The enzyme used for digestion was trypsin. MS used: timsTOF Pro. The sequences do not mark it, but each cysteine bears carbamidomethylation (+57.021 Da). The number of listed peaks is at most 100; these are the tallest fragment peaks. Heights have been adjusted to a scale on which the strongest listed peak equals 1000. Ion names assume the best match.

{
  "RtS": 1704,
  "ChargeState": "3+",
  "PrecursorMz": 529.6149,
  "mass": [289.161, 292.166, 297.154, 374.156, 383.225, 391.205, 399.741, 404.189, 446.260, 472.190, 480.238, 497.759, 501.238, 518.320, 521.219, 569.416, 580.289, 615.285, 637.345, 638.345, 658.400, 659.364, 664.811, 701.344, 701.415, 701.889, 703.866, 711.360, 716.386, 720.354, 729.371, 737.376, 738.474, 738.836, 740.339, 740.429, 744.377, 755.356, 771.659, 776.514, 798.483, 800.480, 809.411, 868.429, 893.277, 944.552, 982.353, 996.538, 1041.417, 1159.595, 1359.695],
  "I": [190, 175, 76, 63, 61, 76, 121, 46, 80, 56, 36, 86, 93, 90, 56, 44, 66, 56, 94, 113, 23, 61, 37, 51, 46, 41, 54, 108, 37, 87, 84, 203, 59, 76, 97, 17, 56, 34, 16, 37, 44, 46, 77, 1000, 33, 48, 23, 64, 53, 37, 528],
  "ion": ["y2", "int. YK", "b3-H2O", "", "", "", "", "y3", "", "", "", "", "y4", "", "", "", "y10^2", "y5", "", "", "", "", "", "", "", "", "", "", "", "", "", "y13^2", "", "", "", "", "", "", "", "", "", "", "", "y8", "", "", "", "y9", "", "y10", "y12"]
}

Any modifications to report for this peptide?
No, nothing to report.

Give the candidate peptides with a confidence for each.
INSLYKPGVNPDNR
Estimated probability: 0.99

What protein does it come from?
Starch-binding associating with outer membrane (SAMN05444388_103165, A0A1M5KPU8), residues 568 to 581.

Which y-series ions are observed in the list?
y2, y3, y4, y5, y8, y9, y10, y12 and y13.

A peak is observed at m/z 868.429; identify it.
You are looking at y8 at m/z 868.429, which corresponds to the last 8 residues (PGVNPDNR), charge 1+.

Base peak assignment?
m/z 868.429 is identified as y8, representing the last 8 residues (PGVNPDNR), charge 1+.